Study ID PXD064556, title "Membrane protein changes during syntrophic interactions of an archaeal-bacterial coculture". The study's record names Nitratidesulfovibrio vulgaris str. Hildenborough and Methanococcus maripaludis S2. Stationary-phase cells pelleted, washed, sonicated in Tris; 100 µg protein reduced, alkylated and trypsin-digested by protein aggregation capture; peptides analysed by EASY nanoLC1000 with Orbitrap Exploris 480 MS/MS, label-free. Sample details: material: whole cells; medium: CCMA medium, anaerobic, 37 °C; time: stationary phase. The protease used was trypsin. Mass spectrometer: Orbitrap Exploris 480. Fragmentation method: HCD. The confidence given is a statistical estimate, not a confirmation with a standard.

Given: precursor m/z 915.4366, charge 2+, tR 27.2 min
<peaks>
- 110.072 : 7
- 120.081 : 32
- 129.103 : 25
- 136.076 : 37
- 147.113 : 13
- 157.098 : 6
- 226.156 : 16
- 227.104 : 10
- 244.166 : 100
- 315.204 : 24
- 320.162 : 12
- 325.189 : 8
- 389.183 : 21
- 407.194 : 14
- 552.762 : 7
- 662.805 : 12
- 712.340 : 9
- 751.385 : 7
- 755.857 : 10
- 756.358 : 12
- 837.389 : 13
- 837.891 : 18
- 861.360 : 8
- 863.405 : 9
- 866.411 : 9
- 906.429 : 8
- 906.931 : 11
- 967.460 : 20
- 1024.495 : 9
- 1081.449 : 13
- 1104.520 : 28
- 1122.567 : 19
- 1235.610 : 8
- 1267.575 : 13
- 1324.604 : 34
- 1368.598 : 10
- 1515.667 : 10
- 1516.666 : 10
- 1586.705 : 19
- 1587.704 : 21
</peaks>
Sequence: GVYSVGYHTDMSAFAPK
Confidence: very high
Mods: none
Chemical formula: C83H120N20O25S
Error: +7.2 ppm
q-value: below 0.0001
Species: Nitratidesulfovibrio vulgaris
Observed mass: 1828.859 Da
Order not shown by the fragments: G1-V2, M11-A13
Annotation:
244.166: y2
136.076: immonium Y
1324.604: y12
120.081: immonium F
1104.520: y10
129.103: a2
315.204: y3
1587.704: b15 isotope
389.183: b4-H2O
967.460: y9
1586.705: b15
837.891: y15 2+ isotope
226.156: y2-H2O
407.194: b4
147.113: y1
1267.575: y11
837.389: y15 2+
662.805: y12 2+
756.358: y14 2+ isotope
320.162: b3
906.931: p-H2O 2+ isotope
755.857: y14 2+
1516.666: b14 isotope
1368.598: b13
1515.667: b14
863.405: b8
712.340: y13 2+
866.411: y8
906.429: p-H2O 2+
110.072: immonium H
751.385: y7
552.762: y10 2+
157.098: b2